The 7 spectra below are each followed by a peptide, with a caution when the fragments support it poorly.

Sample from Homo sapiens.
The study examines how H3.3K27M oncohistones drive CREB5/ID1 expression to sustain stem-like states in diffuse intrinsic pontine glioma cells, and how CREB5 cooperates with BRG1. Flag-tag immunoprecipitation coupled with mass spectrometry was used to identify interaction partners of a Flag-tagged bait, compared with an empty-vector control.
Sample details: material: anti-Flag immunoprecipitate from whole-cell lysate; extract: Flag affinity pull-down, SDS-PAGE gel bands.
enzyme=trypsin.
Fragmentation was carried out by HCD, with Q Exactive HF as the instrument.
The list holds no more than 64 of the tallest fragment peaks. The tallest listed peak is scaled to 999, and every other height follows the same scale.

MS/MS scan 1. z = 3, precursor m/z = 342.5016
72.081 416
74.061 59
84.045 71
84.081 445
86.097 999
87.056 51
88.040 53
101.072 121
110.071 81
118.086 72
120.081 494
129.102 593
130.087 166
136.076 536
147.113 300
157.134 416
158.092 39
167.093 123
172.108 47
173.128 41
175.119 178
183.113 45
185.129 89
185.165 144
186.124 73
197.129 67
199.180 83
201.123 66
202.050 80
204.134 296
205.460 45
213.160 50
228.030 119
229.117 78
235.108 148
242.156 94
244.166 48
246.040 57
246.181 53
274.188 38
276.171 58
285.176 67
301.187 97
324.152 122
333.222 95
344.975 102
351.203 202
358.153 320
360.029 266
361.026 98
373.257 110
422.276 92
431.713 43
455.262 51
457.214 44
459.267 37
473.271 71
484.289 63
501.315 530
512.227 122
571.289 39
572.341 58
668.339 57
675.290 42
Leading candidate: [Carbamidomethyl]-YHPGYFGK (0.75)
Annotation:
72.081 416 unknown
74.061 59 y(1)(2+)
84.045 71 unknown
84.081 445 immonium K-NH3
86.097 999 unknown
87.056 51 unknown
88.040 53 unknown
101.072 121 unknown
110.071 81 immonium H
118.086 72 unknown
120.081 494 immonium F
129.102 593 y(1)-H2O
130.087 166 y(1)-NH3
136.076 536 immonium Y
147.113 300 y(1)
157.134 416 unknown
158.092 39 unknown
167.093 123 unknown
172.108 47 unknown
173.128 41 unknown
175.119 178 unknown
183.113 45 unknown
185.129 89 unknown
185.165 144 unknown
186.124 73 y(2)-H2O
197.129 67 unknown
199.180 83 unknown
201.123 66 unknown
202.050 80 unknown
204.134 296 y(2)
205.460 45 unknown
213.160 50 unknown
228.030 119 unknown
229.117 78 unknown
235.108 148 unknown
242.156 94 unknown
244.166 48 unknown
246.040 57 unknown
246.181 53 unknown
274.188 38 unknown
276.171 58 unknown
285.176 67 unknown
301.187 97 unknown
324.152 122 unknown
333.222 95 unknown
344.975 102 unknown
351.203 202 y(3)
358.153 320 b(2)
360.029 266 unknown
361.026 98 unknown
373.257 110 unknown
422.276 92 unknown
431.713 43 unknown
455.262 51 unknown
457.214 44 unknown
459.267 37 unknown
473.271 71 unknown
484.289 63 unknown
501.315 530 unknown
512.227 122 b(4)
571.289 39 y(5)
572.341 58 unknown
668.339 57 y(6)
675.290 42 b(5)

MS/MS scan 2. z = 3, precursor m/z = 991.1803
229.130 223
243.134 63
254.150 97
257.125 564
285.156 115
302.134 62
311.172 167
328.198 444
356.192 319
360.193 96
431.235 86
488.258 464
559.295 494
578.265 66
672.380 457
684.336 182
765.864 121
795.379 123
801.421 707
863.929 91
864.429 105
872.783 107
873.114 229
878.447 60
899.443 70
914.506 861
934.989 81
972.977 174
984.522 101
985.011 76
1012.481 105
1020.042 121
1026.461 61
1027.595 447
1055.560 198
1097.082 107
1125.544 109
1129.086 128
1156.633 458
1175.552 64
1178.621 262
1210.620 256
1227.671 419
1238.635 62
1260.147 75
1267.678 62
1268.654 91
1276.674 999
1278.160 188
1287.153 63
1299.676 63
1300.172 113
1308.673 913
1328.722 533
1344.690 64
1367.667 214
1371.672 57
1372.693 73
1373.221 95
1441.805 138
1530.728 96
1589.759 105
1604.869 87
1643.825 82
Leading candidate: VGAGAPVYM[Oxidation]AAVLEYLTAEILELAGNAAR + a sodium ion in place of a proton (+21.982 Da) (site open) (0.90)
Annotation:
229.130 223 y(2)-NH3
243.134 63 int. EI
254.150 97 unknown
257.125 564 int. NAA
285.156 115 b(4)
302.134 62 int. TAE
311.172 167 unknown
328.198 444 a(5)
356.192 319 b(5)
360.193 96 int. PVY
431.235 86 y(4)
488.258 464 y(5)
559.295 494 y(6)
578.265 66 int. PVYM[Oxidation]A
672.380 457 y(7)
684.336 182 unknown
765.864 121 unknown
795.379 123 unknown
801.421 707 y(8)
863.929 91 unknown
864.429 105 unknown
872.783 107 unknown
873.114 229 unknown
878.447 60 y(16)(2+)
899.443 70 unknown
914.506 861 y(9)
934.989 81 y(17)(2+)
972.977 174 unknown
984.522 101 y(18)(2+)
985.011 76 unknown
1012.481 105 unknown
1020.042 121 y(19)(2+)
1026.461 61 unknown
1027.595 447 y(10)
1055.560 198 y(20)(2+)
1097.082 107 y(21)-CH4SO(2+)
1125.544 109 unknown
1129.086 128 y(21)(2+)
1156.633 458 y(11)
1175.552 64 unknown
1178.621 262 unknown
1210.620 256 y(22)(2+)
1227.671 419 y(12)
1238.635 62 unknown
1260.147 75 y(23)(2+)
1267.678 62 unknown
1268.654 91 unknown
1276.674 999 y(24)-CH4SO(2+)
1278.160 188 unknown
1287.153 63 unknown
1299.676 63 y(24)-H2O(2+)
1300.172 113 y(24)-NH3(2+)
1308.673 913 y(24)(2+)
1328.722 533 y(13)
1344.690 64 unknown
1367.667 214 b(14)
1371.672 57 unknown
1372.693 73 y(26)(2+)
1373.221 95 unknown
1441.805 138 y(14)
1530.728 96 b(15)
1589.759 105 unknown
1604.869 87 y(15)
1643.825 82 b(16)

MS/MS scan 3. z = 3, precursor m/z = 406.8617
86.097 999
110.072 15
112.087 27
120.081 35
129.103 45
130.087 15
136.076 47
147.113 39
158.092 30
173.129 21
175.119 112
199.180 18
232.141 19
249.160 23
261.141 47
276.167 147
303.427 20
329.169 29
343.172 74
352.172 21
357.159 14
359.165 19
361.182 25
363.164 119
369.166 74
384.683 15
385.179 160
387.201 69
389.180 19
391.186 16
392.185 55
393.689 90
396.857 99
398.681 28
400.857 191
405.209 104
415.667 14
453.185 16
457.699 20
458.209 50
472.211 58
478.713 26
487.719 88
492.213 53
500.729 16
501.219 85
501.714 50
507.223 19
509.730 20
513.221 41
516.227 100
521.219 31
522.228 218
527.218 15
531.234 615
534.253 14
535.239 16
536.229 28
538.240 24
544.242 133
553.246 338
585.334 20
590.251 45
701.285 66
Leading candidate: ISGLIYEETR plus a calcium ion in place of two protons (+37.947 Da), site not determined (0.90)
Annotation:
86.097 999 immonium L/I
110.072 15 unknown
112.087 27 immonium R-NH3
120.081 35 unknown
129.103 45 unknown
130.087 15 unknown
136.076 47 immonium Y
147.113 39 unknown
158.092 30 y(1)-NH3
173.129 21 a(2)
175.119 112 y(1)
199.180 18 unknown
232.141 19 unknown
249.160 23 unknown
261.141 47 unknown
276.167 147 y(2)
303.427 20 unknown
329.169 29 unknown
343.172 74 unknown
352.172 21 unknown
357.159 14 unknown
359.165 19 unknown
361.182 25 unknown
363.164 119 unknown
369.166 74 y(9)(3+)
384.683 15 unknown
385.179 160 unknown
387.201 69 y(3)-H2O
389.180 19 unknown
391.186 16 unknown
392.185 55 unknown
393.689 90 unknown
396.857 99 unknown
398.681 28 unknown
400.857 191 precursor-H2O(3+)
405.209 104 y(3)
415.667 14 unknown
453.185 16 unknown
457.699 20 unknown
458.209 50 unknown
472.211 58 y(7)-H2O(2+)
478.713 26 unknown
487.719 88 unknown
492.213 53 unknown
500.729 16 y(8)-H2O(2+)
501.219 85 y(8)-NH3(2+)
501.714 50 unknown
507.223 19 unknown
509.730 20 y(8)(2+)
513.221 41 unknown
516.227 100 unknown
521.219 31 unknown
522.228 218 unknown
527.218 15 unknown
531.234 615 unknown
534.253 14 unknown
535.239 16 unknown
536.229 28 unknown
538.240 24 unknown
544.242 133 y(9)-H2O(2+)
553.246 338 y(9)(2+)
585.334 20 unknown
590.251 45 unknown
701.285 66 unknown

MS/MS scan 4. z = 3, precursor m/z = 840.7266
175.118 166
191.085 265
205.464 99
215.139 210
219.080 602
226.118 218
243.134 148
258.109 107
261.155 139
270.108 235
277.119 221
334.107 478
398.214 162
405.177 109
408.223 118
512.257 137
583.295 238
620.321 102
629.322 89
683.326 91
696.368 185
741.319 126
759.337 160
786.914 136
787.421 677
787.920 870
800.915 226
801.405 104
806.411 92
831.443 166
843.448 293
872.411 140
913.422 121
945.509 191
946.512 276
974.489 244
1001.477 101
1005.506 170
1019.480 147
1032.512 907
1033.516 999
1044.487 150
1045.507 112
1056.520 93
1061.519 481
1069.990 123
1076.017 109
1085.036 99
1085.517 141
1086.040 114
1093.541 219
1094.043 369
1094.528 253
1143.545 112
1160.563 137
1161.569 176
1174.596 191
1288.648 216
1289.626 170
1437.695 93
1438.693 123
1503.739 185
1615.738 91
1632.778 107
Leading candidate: M[Oxidation]ADPQSIQESQNLSMFLANHNK selected as M+1 (0.60); M[Oxidation]ADPQSIQ[Deamidated]ESQNLSMFLANHNK (0.25)
Deamidation and a 13C precursor both add about 1 Da.
Annotation, assuming the first:
175.118 166 unknown
191.085 265 a(2)
205.464 99 unknown
215.139 210 unknown
219.080 602 b(2)
226.118 218 unknown
243.134 148 unknown
258.109 107 unknown
261.155 139 y(2)
270.108 235 b(3)-CH4SO
277.119 221 unknown
334.107 478 b(3)
398.214 162 y(3)
405.177 109 unknown
408.223 118 unknown
512.257 137 y(4)
583.295 238 y(5)
620.321 102 unknown
629.322 89 unknown
683.326 91 unknown
696.368 185 unknown
741.319 126 b(7)-H2O
759.337 160 b(7)
786.914 136 unknown
787.421 677 unknown
787.920 870 unknown
800.915 226 unknown
801.405 104 unknown
806.411 92 unknown
831.443 166 unknown
843.448 293 y(7)
872.411 140 y(15)-NH3(2+)
913.422 121 unknown
945.509 191 unknown
946.512 276 unknown
974.489 244 y(8)
1001.477 101 unknown
1005.506 170 unknown
1019.480 147 unknown
1032.512 907 unknown
1033.516 999 unknown
1044.487 150 y(9)-NH3
1045.507 112 unknown
1056.520 93 unknown
1061.519 481 y(9)
1069.990 123 unknown
1076.017 109 unknown
1085.036 99 unknown
1085.517 141 unknown
1086.040 114 unknown
1093.541 219 y(19)(2+)
1094.043 369 y(19)(2+) iso1
1094.528 253 unknown
1143.545 112 unknown
1160.563 137 unknown
1161.569 176 unknown
1174.596 191 y(10)
1288.648 216 y(11)
1289.626 170 unknown
1437.695 93 unknown
1438.693 123 unknown
1503.739 185 y(13)
1615.738 91 unknown
1632.778 107 y(14)

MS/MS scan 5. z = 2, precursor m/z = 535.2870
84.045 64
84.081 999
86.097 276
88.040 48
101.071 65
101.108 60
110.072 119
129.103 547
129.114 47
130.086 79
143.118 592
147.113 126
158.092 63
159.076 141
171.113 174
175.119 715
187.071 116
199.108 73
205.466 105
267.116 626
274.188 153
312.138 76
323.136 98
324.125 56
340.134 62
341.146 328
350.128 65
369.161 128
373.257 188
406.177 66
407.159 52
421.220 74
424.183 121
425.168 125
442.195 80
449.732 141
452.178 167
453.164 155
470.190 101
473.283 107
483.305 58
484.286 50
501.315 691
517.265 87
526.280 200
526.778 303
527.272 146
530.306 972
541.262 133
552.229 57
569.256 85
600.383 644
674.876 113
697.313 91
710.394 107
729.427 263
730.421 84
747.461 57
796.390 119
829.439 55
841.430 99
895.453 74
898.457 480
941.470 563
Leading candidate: KD[Dehydrated]DEVQVVR (0.45); KDD[Dehydrated]EVQVVR (0.45)
Too few site-determining ions to place the modification firmly.
Annotation, assuming the first:
84.045 64 immonium E-H2O
84.081 999 immonium K-NH3
86.097 276 unknown
88.040 48 immonium D
101.071 65 immonium Q
101.108 60 a(1)
110.072 119 unknown
129.103 547 unknown
129.114 47 immonium R
130.086 79 unknown
143.118 592 unknown
147.113 126 unknown
158.092 63 y(1)-NH3
159.076 141 unknown
171.113 174 unknown
175.119 715 y(1)
187.071 116 unknown
199.108 73 unknown
205.466 105 unknown
267.116 626 unknown
274.188 153 y(2)
312.138 76 unknown
323.136 98 b(3)-H2O
324.125 56 unknown
340.134 62 unknown
341.146 328 b(3)
350.128 65 unknown
369.161 128 unknown
373.257 188 y(3)
406.177 66 unknown
407.159 52 unknown
421.220 74 unknown
424.183 121 unknown
425.168 125 unknown
442.195 80 a(4)
449.732 141 unknown
452.178 167 b(4)-H2O
453.164 155 b(4)-NH3
470.190 101 b(4)
473.283 107 unknown
483.305 58 y(4)-H2O
484.286 50 y(4)-NH3
501.315 691 y(4)
517.265 87 unknown
526.280 200 precursor-H2O(2+)
526.778 303 precursor-NH3(2+)
527.272 146 unknown
530.306 972 unknown
541.262 133 a(5)
552.229 57 b(5)-NH3
569.256 85 b(5)
600.383 644 y(5)
674.876 113 unknown
697.313 91 b(6)
710.394 107 unknown
729.427 263 y(6)
730.421 84 unknown
747.461 57 unknown
796.390 119 b(7)
829.439 55 unknown
841.430 99 unknown
895.453 74 b(8)
898.457 480 unknown
941.470 563 y(8)

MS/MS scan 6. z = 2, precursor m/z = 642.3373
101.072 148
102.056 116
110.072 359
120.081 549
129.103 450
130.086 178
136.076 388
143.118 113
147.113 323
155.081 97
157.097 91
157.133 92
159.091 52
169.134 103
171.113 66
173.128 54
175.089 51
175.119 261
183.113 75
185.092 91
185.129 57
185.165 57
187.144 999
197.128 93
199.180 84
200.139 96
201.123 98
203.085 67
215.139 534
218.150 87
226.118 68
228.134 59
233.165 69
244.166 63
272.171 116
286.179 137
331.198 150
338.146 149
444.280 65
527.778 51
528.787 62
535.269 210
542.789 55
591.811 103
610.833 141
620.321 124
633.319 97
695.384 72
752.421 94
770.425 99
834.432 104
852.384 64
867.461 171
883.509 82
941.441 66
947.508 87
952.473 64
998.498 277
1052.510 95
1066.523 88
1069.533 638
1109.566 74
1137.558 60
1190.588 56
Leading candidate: TLAMDTILANAK with a sodium ion in place of a proton (+21.982 Da); the site is not settled (0.90)
Annotation:
101.072 148 unknown
102.056 116 unknown
110.072 359 unknown
120.081 549 unknown
129.103 450 y(1)-H2O
130.086 178 y(1)-NH3
136.076 388 unknown
143.118 113 unknown
147.113 323 y(1)
155.081 97 unknown
157.097 91 unknown
157.133 92 int. LA-CO
159.091 52 unknown
169.134 103 unknown
171.113 66 unknown
173.128 54 unknown
175.089 51 int. AM-CO
175.119 261 unknown
183.113 75 unknown
185.092 91 unknown
185.129 57 int. LA
185.165 57 unknown
187.144 999 a(2)
197.128 93 b(2)-H2O
199.180 84 unknown
200.139 96 y(2)-H2O
201.123 98 y(2)-NH3
203.085 67 int. AM
215.139 534 b(2)
218.150 87 y(2)
226.118 68 unknown
228.134 59 unknown
233.165 69 unknown
244.166 63 unknown
272.171 116 unknown
286.179 137 b(3)
331.198 150 unknown
338.146 149 unknown
444.280 65 unknown
527.778 51 unknown
528.787 62 unknown
535.269 210 y(10)(2+)
542.789 55 unknown
591.811 103 y(11)(2+)
610.833 141 unknown
620.321 124 unknown
633.319 97 unknown
695.384 72 unknown
752.421 94 unknown
770.425 99 unknown
834.432 104 unknown
852.384 64 unknown
867.461 171 y(8)
883.509 82 unknown
941.441 66 unknown
947.508 87 unknown
952.473 64 b(9)
998.498 277 y(9)
1052.510 95 y(10)-NH3
1066.523 88 b(10)
1069.533 638 y(10)
1109.566 74 a(11)
1137.558 60 b(11)
1190.588 56 unknown

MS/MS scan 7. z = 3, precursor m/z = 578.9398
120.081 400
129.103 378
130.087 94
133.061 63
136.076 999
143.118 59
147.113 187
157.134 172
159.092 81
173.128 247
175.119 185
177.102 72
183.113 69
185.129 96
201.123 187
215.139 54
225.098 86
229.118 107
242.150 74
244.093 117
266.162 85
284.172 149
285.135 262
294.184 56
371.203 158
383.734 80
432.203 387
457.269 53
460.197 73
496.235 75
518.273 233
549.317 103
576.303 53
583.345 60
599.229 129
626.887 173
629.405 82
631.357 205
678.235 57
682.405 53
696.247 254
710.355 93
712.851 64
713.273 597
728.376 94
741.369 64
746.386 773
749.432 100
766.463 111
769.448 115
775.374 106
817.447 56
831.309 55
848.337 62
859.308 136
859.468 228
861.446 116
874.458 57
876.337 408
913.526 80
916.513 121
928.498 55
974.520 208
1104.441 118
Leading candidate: KDD[Dehydrated]EENYLDLFSHK (0.30); KD[Dehydrated]DEENYLDLFSHK (0.30); KDDE[Dehydrated]ENYLDLFSHK (0.10); KDDEE[Dehydrated]NYLDLFSHK (0.10)
Too few site-determining ions to place the modification firmly.
Annotation, assuming the first:
120.081 400 immonium F
129.103 378 y(1)-H2O
130.087 94 y(1)-NH3
133.061 63 unknown
136.076 999 immonium Y
143.118 59 unknown
147.113 187 y(1)
157.134 172 unknown
159.092 81 unknown
173.128 247 unknown
175.119 185 unknown
177.102 72 y(3)-H2O(2+)
183.113 69 unknown
185.129 96 unknown
201.123 187 int. LD-CO
215.139 54 unknown
225.098 86 int. SH
229.118 107 int. LD
242.150 74 unknown
244.093 117 int. EN
266.162 85 y(2)-H2O
284.172 149 y(2)
285.135 262 unknown
294.184 56 unknown
371.203 158 y(3)
383.734 80 unknown
432.203 387 unknown
457.269 53 unknown
460.197 73 unknown
496.235 75 unknown
518.273 233 y(4)
549.317 103 unknown
576.303 53 unknown
583.345 60 unknown
599.229 129 b(5)
626.887 173 unknown
629.405 82 unknown
631.357 205 y(5)
678.235 57 unknown
682.405 53 unknown
696.247 254 b(6)-NH3
710.355 93 unknown
712.851 64 unknown
713.273 597 b(6)
728.376 94 y(6)-H2O
741.369 64 unknown
746.386 773 y(6)
749.432 100 unknown
766.463 111 unknown
769.448 115 unknown
775.374 106 unknown
817.447 56 unknown
831.309 55 unknown
848.337 62 a(7)
859.308 136 b(7)-NH3
859.468 228 y(7)
861.446 116 unknown
874.458 57 unknown
876.337 408 b(7)
913.526 80 unknown
916.513 121 unknown
928.498 55 unknown
974.520 208 unknown
1104.441 118 b(9)